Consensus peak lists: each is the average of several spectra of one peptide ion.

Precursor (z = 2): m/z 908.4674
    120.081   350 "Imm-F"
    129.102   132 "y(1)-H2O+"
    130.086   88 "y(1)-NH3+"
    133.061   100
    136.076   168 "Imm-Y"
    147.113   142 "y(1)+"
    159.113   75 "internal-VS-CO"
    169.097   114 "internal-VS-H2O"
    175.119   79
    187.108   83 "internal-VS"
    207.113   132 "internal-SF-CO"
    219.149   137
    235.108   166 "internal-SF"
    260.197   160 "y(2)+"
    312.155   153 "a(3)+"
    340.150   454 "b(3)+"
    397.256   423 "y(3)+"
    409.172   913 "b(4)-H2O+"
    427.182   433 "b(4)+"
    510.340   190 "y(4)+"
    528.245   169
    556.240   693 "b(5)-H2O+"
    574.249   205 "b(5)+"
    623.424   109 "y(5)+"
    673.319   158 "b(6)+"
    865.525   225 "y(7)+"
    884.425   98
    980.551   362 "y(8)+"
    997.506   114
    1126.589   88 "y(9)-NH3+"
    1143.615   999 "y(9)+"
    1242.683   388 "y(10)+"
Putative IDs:
  Q(-17.03)EVSFVYDNQLLHLK	99%
Chemical formula: C84H126N20O25; Calculated mass: 1814.9203 Da; Matched intensity: 91%; Backbone bonds with an ion: 11 of 14; Protein match: Membrane-bound lysozyme inhibitor of C-type lysozyme (mliC, P28224); Location: 51-65; Residues the ladder does not order: Q1-V3, N9-Q10

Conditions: Sample source (organism): Escherichia coli. These are HCD spectra.